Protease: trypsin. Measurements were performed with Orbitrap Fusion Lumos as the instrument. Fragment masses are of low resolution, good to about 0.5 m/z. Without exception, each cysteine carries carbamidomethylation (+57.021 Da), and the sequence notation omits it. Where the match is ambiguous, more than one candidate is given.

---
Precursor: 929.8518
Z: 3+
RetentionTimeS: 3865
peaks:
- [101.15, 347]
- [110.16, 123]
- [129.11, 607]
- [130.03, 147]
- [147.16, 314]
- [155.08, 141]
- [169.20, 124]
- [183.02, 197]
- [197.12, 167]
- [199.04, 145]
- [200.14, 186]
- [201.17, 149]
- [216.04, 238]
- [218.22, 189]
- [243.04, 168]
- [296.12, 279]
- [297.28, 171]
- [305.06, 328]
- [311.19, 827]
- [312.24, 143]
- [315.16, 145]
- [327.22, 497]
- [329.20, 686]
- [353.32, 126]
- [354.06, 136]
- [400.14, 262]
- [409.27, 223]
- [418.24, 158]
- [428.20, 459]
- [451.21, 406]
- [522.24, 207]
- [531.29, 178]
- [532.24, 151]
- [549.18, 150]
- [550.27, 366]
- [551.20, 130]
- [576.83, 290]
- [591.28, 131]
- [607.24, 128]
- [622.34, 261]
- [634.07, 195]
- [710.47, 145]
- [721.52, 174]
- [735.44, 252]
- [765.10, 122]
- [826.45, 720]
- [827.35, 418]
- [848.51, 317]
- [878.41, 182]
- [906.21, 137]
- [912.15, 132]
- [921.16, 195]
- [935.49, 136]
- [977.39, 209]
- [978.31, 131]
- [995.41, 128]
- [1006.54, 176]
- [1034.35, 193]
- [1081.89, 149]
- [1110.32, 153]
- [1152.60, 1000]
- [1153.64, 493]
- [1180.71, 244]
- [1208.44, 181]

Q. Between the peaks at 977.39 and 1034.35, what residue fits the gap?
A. The difference is 56.96, which corresponds to glycine (G), residue mass 57.02.

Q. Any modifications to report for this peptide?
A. Modifications to report: none.

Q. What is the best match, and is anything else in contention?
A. ISQVPTHDVGPYQNVPTKPVVILSAK
Chance of being right: 99%

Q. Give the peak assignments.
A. {"b2++": 101.15, "y1-H2O+": 129.11, "y1+": 147.16, "b2-H2O+": 183.02, "y2+": 218.22, "y3+": 305.06, "b3-H2O+": 311.19, "b3+": 329.20, "y4-H2O+ or a4+": 400.14, "y4+": 418.24, "b4+": 428.20, "y5+": 531.29, "y11++": 576.83, "y20+++": 721.52, "y8+": 826.45, "y8+ isotope": 827.35, "b8+": 878.41, "y17++": 906.21, "b9+": 977.39, "b9+ isotope": 978.31, "b10+": 1034.35, "y11+": 1152.60, "y11+ isotope": 1153.64, "y22++": 1180.71}

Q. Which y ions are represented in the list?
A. y1, y2, y3, y4, y5, y8, y11, y17, y20 and y22.